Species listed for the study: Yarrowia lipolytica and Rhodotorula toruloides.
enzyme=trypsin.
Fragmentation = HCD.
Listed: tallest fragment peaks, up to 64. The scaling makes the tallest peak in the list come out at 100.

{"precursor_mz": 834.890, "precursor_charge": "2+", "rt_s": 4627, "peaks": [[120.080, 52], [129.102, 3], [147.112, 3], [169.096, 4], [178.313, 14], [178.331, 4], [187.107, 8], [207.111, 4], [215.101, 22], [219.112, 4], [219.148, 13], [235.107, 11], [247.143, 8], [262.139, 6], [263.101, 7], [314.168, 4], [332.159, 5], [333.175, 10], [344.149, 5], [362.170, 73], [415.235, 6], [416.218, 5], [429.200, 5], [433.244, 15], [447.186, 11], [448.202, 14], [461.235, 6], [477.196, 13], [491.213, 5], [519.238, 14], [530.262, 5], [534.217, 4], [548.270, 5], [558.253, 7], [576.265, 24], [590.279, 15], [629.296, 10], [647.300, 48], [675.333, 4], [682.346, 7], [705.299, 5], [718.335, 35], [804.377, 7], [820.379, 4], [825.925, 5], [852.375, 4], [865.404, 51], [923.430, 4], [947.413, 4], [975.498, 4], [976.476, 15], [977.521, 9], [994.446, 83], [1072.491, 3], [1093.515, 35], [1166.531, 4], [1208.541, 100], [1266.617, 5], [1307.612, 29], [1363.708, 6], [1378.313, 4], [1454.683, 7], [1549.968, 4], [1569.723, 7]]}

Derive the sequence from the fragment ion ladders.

The neutral mass calculated from the precursor m/z 834.890 and charge 2+ is 1667.765 Da.

y series, read from the C-terminus, beginning at water plus a proton (19.018):
y1 147.112: +128.094 = K
y2 262.139: +115.027 = D
y3 333.175: +71.036 = A
y4 448.202: +115.027 = D
y5 519.238: +71.036 = A
y6 590.279: +71.041 = A
y7 647.300: +57.021 = G
y8 718.335: +71.035 = A
y9 865.404: +147.069 = F
y10 994.446: +129.042 = E
y11 1093.515: +99.069 = V
y12 1208.541: +115.026 = D
y13 1307.612: +99.071 = V
y14 1454.683: +147.071 = F
MH+ - last y ion: 214.09 = a gap that could be D + V

b series (read from the N-terminus; start 1.007, a proton):
b2 215.101: +214.094 = a gap that could be D + V
b3 362.170: +147.069 = F
b4 461.235: +99.065 = V
b5 576.265: +115.030 = D
b6 675.333: +99.068 = V
b7 804.377: +129.044 = E

What the steps support is [214.094 Da]FVDVEFAGAADADK; they leave the rest open.

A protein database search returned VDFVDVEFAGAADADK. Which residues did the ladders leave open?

VD weighs 214.095, for the gap of 214.094.
Its calculated mass is 1667.768 Da, and the precursor gives 1667.765.

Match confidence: 0.99
Interpreted peaks:
m/z 120.080: F immonium
m/z 129.102: y1-H2O
m/z 147.112: y1
m/z 187.107: a2
m/z 215.101: b2
m/z 219.112: FA internal
m/z 219.148: FV-CO internal
m/z 235.107: DF-CO internal
m/z 247.143: FV internal
m/z 262.139: y2
m/z 263.101: DF internal
m/z 314.168: VDV internal
m/z 333.175: y3
m/z 362.170: b3
m/z 433.244: a4
m/z 448.202: y4
m/z 461.235: b4
m/z 477.196: DFVD internal
m/z 491.213: DVEF internal
m/z 519.238: y5
m/z 548.270: a5
m/z 558.253: b5-H2O
m/z 576.265: b5
m/z 590.279: y6
m/z 647.300: y7
m/z 675.333: b6
m/z 718.335: y8
m/z 804.377: b7
m/z 865.404: y9
m/z 994.446: y10
m/z 1093.515: y11
m/z 1208.541: y12
m/z 1307.612: y13
m/z 1454.683: y14